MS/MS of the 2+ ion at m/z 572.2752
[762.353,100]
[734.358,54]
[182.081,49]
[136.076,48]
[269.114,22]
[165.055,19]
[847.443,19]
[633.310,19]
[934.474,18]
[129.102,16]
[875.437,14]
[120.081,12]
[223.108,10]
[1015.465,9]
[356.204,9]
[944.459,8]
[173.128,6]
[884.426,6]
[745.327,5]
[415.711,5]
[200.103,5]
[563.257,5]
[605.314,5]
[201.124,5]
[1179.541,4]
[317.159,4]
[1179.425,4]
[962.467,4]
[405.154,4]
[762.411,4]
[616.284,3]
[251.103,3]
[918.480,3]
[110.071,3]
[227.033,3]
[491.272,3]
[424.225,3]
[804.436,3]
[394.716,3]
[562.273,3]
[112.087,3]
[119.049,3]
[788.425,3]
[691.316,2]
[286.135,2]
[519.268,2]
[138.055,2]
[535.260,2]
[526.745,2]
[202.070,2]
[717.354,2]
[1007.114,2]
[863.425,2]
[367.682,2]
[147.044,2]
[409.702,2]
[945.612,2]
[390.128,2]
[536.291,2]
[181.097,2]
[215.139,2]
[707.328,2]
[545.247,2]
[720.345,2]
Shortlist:
1. AQRYNELSY	0.99
Formula: C50H74N14O17 | Precursor error: +0.2 ppm | Share of listed intensity explained: 71% | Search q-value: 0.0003 | From protein: COP9 signalosome complex subunit 4 (COPS4, Q9BT78) | Species: Homo sapiens | Neutral mass: 1142.536 Da | Order taken from the database: A1-Q2
Peak assignments:
[762.353,100] b6+
[734.358,54] a6+
[182.081,49] y1+
[136.076,48] immonium Y
[269.114,22] y2+
[165.055,19] ?
[847.443,19] a7+
[633.310,19] b5+
[934.474,18] a8+
[129.102,16] ?
[875.437,14] b7+
[120.081,12] ?
[223.108,10] ?
[1015.465,9] ?
[356.204,9] b3+
[944.459,8] ?
[173.128,6] internal LS-CO
[884.426,6] ?
[745.327,5] b6-NH3+
[415.711,5] ?
[200.103,5] b2+
[563.257,5] internal RYNE
[605.314,5] a5+
[201.124,5] internal LS
[1179.541,4] ?
[317.159,4] b5++
[1179.425,4] ?
[962.467,4] b8+
[405.154,4] ?
[762.411,4] ?
[616.284,3] b5-NH3+
[251.103,3] y2-H2O+
[918.480,3] ?
[110.071,3] ?
[227.033,3] ?
[491.272,3] a4+
[424.225,3] ?
[804.436,3] ?
[394.716,3] ?
[562.273,3] internal QRYN
[112.087,3] immonium R-NH3
[119.049,3] ?
[788.425,3] ?
[691.316,2] ?
[286.135,2] ?
[519.268,2] b4+
[138.055,2] ?
[535.260,2] ?
[526.745,2] ?
[202.070,2] ?
[717.354,2] ?
[1007.114,2] ?
[863.425,2] ?
[367.682,2] ?
[147.044,2] ?
[409.702,2] ?
[945.612,2] ?
[390.128,2] ?
[536.291,2] ?
[181.097,2] ?
[215.139,2] ?
[707.328,2] ?
[545.247,2] ?
[720.345,2] ?

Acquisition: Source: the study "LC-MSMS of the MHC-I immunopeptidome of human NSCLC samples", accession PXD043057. The sample material stems from Homo sapiens. Sample details: material: lung tumor tissue; clinical group: non-small cell lung carcinoma; extract: MHC class I immunoprecipitation (W6/32), eluted peptides. Undigested sample; no protease applied. Which instrument? orbitrap.